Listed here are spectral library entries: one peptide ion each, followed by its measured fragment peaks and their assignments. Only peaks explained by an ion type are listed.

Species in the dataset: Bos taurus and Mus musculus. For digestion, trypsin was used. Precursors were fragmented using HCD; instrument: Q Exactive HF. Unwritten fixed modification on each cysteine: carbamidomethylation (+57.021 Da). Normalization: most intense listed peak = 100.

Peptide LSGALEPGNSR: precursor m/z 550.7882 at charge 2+
84.045 (I=5) = imm(E-H2O);
86.097 (I=56) = imm(L/I);
101.071 (I=6) = GA-CO internal;
129.066 (I=4) = GA internal;
145.061 (I=4) = SG internal;
155.081 (I=5) = PG internal;
173.128 (I=19) = a2;
175.119 (I=16) = y1;
183.113 (I=5) = b2-H2O;
201.123 (I=12) = b2;
215.138 (I=4) = LE-CO internal;
216.098 (I=18) = SGA internal;
240.134 (I=23) = b3-H2O;
242.150 (I=6) = GAL internal;
243.133 (I=6) = LE internal;
258.144 (I=12) = b3;
262.150 (I=4) = y2;
265.637 (I=4) = y5++;
301.187 (I=13) = a4;
311.171 (I=7) = b4-H2O;
329.183 (I=17) = b4;
433.214 (I=3) = y4;
513.240 (I=10) = y5-NH3;
530.268 (I=100) = y5;
641.300 (I=7) = y6-H2O;
659.311 (I=25) = y6;
772.398 (I=21) = y7;
900.454 (I=17) = y9;
987.483 (I=11) = y10
Chance of being right: 99%

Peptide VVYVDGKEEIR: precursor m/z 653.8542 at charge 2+
136.076 (I=85) = imm(Y);
171.149 (I=100) = a2;
175.119 (I=31) = y1;
199.144 (I=75) = b2;
235.144 (I=56) = VY-CO internal;
263.139 (I=21) = VY internal;
288.203 (I=33) = y2;
362.207 (I=20) = b3;
417.245 (I=14) = y3;
423.717 (I=18) = y7++;
473.249 (I=13) = y8++;
546.288 (I=13) = y4;
554.784 (I=22) = y9++;
731.405 (I=61) = y6;
846.430 (I=92) = y7;
945.493 (I=51) = y8;
1108.565 (I=62) = y9
Chance of being right: 99%

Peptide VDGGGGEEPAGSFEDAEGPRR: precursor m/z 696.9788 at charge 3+
169.098 (I=32) = PA internal;
175.119 (I=25) = y1;
187.108 (I=18) = a2;
215.103 (I=17) = b2;
244.092 (I=9) = GGE internal;
485.290 (I=19) = y4;
685.378 (I=27) = y6;
694.832 (I=100) = y13++;
750.356 (I=15) = y14-H2O++;
759.352 (I=28) = y14++;
852.382 (I=18) = y16++;
880.896 (I=16) = y17++;
909.398 (I=9) = y18++;
909.900 (I=14) = y18++ isotope;
929.411 (I=11) = y19-NH3++;
937.916 (I=49) = y19++;
995.424 (I=26) = y20++
Chance of being right: 99%

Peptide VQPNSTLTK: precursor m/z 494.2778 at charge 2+
70.066 (I=12) = imm(P);
72.081 (I=100) = imm(V);
129.102 (I=4) = y1-H2O;
130.086 (I=3) = y1-NH3;
147.113 (I=7) = y1;
200.139 (I=7) = a2;
211.108 (I=42) = b2-NH3;
212.103 (I=13) = PN internal;
228.134 (I=48) = b2;
230.150 (I=3) = y2-H2O;
248.161 (I=13) = y2;
281.124 (I=3) = PNS-H2O internal;
299.135 (I=10) = PNS internal;
361.244 (I=10) = y3;
380.713 (I=16) = y7++;
400.181 (I=13) = PNST internal;
435.737 (I=8) = y8-H2O++;
462.292 (I=5) = y4;
485.269 (I=7) = precursor-H2O++;
513.265 (I=5) = PNSTL internal;
549.320 (I=14) = y5;
614.312 (I=4) = PNSTLT internal;
663.365 (I=12) = y6;
742.411 (I=6) = y7-H2O;
743.396 (I=4) = y7-NH3;
760.419 (I=64) = y7
Chance of being right: 99%

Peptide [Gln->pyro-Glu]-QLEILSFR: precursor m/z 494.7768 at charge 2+
84.045 (I=8) = a1;
86.097 (I=89) = imm(L/I);
102.055 (I=34) = imm(E);
120.081 (I=6) = imm(F);
158.092 (I=5) = y1-NH3;
175.118 (I=32) = y1;
197.128 (I=60) = a2;
207.112 (I=9) = b2-H2O;
215.139 (I=5) = LE-CO internal;
225.123 (I=30) = b2;
235.107 (I=6) = SF internal;
243.131 (I=4) = LE internal;
305.159 (I=9) = y2-NH3;
322.186 (I=17) = y2;
326.170 (I=8) = a3;
354.165 (I=32) = b3;
392.189 (I=5) = y3-NH3;
409.218 (I=75) = y3;
504.293 (I=4) = y4-H2O;
522.302 (I=100) = y4;
635.385 (I=25) = y5;
746.413 (I=7) = y6-H2O;
764.427 (I=5) = y6
Chance of being right: 99%

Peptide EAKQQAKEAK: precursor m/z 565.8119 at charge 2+
84.045 (I=34) = imm(E-H2O);
84.081 (I=5) = imm(K-NH3);
101.071 (I=100) = imm(Q);
129.102 (I=17) = y1-H2O;
130.087 (I=11) = y1-NH3;
147.113 (I=22) = y1;
200.139 (I=35) = y2-H2O;
201.123 (I=76) = y2-NH3;
218.150 (I=24) = y2;
311.170 (I=12) = b3-H2O;
312.156 (I=13) = b3-NH3;
328.162 (I=6) = QQA internal;
328.200 (I=10) = AKQ internal;
329.182 (I=79) = b3;
440.217 (I=9) = b4-NH3;
448.234 (I=10) = b8-H2O++;
456.259 (I=15) = AKQQ internal;
457.242 (I=41) = b4;
568.272 (I=10) = b5-NH3;
585.300 (I=23) = b5;
802.443 (I=70) = y7;
913.472 (I=29) = b8
Chance of being right: 95%